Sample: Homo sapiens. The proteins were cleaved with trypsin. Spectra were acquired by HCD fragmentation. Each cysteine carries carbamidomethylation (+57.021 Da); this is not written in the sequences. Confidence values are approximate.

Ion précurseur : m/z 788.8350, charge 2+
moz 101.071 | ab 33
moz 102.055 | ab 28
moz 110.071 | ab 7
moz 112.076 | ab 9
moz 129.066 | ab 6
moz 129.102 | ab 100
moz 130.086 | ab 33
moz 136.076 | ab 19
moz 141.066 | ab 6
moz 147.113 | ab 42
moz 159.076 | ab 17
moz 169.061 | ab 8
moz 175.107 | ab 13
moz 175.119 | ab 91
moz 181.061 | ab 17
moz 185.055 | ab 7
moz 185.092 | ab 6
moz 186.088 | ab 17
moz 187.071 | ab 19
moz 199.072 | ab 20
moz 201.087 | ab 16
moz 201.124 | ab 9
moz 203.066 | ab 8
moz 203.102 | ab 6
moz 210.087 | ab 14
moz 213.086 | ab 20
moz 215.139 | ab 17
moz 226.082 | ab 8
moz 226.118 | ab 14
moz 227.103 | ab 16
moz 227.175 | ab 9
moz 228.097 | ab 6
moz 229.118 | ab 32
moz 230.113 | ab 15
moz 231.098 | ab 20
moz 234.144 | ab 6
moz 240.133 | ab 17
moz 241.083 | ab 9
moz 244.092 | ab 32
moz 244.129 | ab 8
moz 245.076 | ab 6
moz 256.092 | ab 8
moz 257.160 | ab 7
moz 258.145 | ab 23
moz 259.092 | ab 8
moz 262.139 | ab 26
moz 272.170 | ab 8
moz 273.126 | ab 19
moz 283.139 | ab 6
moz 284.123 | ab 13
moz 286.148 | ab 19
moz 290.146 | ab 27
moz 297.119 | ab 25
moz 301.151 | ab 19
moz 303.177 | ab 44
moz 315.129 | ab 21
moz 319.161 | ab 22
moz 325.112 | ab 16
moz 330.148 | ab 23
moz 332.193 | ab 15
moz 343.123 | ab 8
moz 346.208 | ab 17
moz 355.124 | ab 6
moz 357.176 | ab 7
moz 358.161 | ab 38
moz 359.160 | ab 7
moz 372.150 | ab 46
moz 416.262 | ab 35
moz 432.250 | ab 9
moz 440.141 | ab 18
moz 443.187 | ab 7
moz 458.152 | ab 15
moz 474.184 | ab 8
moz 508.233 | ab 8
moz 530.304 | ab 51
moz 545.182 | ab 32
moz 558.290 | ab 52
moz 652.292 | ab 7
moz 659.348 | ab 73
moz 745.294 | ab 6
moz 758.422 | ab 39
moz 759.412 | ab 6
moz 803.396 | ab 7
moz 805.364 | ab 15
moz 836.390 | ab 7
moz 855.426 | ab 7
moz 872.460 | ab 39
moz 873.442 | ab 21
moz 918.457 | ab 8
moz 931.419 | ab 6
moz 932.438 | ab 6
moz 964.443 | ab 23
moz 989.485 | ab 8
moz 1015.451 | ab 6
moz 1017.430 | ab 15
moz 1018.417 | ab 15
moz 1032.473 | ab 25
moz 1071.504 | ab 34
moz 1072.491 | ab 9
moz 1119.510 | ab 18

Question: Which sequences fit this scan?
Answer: (-17.03)-QSGSDSCNVENLQR
Assignment confidence: 99%

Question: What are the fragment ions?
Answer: 101.071 imm(Q), 102.055 imm(E), 175.119 y_1, 181.061 b_2-H2O, 199.072 b_2, 228.097 a_3, 256.092 b_3, 286.148 y_2-NH3, 303.177 y_2, 315.129 a_4, 325.112 b_4-H2O, 343.123 b_4, 357.176 int ENL, 416.262 y_3, 440.141 b_5-H2O, 458.152 b_5, 508.233 y_8-NH3^2, 530.304 y_4, 545.182 b_6, 652.292 y_11-H2O^2, 659.348 y_5, 758.422 y_6, 855.426 y_7-NH3, 872.460 y_7, 1015.451 y_8-NH3, 1032.473 y_8, 1119.510 y_9

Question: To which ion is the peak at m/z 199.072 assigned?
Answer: What appears at m/z 199.072 is b_2, namely the first 2 residues (QS), charge 1+.

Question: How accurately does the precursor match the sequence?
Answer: The m/z should be 788.8365 in theory, so the error is -1.8 ppm.

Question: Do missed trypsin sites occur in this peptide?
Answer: None present.

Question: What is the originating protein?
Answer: Adhesion G protein-coupled receptor G3 (ADGRG3, Q86Y34), residues 56 to 69.